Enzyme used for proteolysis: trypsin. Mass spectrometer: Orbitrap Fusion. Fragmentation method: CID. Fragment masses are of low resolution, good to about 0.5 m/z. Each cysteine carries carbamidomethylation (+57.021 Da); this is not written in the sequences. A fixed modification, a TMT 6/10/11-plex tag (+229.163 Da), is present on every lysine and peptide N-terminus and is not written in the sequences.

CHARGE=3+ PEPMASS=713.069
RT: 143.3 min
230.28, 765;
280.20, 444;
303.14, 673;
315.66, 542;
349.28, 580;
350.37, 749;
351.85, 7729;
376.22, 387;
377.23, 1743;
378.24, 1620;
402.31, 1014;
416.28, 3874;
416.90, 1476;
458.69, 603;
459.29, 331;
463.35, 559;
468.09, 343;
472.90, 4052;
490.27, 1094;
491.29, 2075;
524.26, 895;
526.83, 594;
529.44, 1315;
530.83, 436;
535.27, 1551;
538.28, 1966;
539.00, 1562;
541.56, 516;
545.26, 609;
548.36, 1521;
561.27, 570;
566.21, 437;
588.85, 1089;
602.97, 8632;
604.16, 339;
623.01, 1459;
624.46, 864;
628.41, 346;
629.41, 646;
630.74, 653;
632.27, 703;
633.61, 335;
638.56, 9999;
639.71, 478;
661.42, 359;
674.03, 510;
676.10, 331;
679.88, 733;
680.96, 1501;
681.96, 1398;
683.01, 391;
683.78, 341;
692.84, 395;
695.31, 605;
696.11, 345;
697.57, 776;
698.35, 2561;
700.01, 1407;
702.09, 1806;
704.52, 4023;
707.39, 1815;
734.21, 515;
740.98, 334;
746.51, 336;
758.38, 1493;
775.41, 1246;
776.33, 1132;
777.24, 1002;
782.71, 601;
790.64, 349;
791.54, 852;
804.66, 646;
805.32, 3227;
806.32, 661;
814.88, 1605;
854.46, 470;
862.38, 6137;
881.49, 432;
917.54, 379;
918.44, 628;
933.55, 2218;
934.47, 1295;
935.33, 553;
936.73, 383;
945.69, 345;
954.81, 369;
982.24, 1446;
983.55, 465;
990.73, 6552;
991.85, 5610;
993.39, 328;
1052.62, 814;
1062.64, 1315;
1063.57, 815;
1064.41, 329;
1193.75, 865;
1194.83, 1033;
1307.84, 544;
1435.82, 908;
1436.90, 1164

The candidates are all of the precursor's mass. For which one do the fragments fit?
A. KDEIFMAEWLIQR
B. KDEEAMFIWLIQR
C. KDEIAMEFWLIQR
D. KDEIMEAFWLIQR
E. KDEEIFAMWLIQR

Option: D; peptide: KDEIMEAFWLIQR.

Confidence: near certain
Annotated peaks:
303.14: y2
351.85: b2^2
416.28: y3
472.90: b4^2
529.44: y4
538.28: b5^2
602.97: b6^2
638.56: b7^2
698.35: y5-17
707.39: prec-18^3
805.32: b9^2
862.38: y6
933.55: y7
934.47: y7 M+1
982.24: b12^2
1062.64: y8
1063.57: y8 M+1
1193.75: y9
1435.82: y11